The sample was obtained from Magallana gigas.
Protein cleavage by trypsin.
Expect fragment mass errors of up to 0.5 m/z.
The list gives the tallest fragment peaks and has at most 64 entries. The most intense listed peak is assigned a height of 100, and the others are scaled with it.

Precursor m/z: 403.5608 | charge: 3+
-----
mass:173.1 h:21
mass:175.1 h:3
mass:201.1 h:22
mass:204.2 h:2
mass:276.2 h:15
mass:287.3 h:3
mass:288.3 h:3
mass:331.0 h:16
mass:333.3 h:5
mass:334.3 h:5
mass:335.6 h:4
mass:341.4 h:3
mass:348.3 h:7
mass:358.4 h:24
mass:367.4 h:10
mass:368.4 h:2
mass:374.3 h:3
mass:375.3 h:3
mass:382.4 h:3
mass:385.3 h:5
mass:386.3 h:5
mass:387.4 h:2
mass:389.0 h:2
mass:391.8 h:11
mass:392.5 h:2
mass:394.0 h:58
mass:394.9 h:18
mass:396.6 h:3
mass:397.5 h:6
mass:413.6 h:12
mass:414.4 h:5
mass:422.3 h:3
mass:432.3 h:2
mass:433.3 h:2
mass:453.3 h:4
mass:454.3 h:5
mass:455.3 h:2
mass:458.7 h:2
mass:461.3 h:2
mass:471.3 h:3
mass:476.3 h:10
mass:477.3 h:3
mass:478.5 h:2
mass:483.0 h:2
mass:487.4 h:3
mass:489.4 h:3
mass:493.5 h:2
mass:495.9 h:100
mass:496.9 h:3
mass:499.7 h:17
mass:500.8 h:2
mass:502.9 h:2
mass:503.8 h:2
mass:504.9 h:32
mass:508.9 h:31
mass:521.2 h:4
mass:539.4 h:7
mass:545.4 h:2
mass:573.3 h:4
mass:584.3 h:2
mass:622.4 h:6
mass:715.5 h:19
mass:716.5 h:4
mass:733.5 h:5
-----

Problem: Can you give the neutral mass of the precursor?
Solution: The expression (m/z − 1.00728) × 3 evaluates to 1207.661 Da.

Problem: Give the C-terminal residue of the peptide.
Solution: Lysine, i.e. K.

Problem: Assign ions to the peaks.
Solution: 341.4: y3 +PPK, 539.4: y5 +PT, 733.5: y7 +PP, 367.4: y7 2+, 504.9: y9 2+ +FQ, 201.1: b2 +SL, 348.3: b3 +F, 476.3: b4 +Q, 573.3: b5 +P, 715.5: y7-H2O, 358.4: y7-H2O 2+, 495.9: y9-H2O 2+, 173.1: a2, 477.3: b4 M+1, 716.5: y7-H2O M+1

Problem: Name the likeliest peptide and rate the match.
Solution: SLFQPPPTPPK, 95%

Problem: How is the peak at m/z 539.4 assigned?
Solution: The signal at m/z 539.4 is annotated y5: the last 5 residues (PTPPK), charge 1+.

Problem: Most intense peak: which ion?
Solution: The ion y9-H2O 2+ accounts for m/z 495.9: the last 9 residues (FQPPPTPPK), charge 2+ after loss of water.

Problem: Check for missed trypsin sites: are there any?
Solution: None.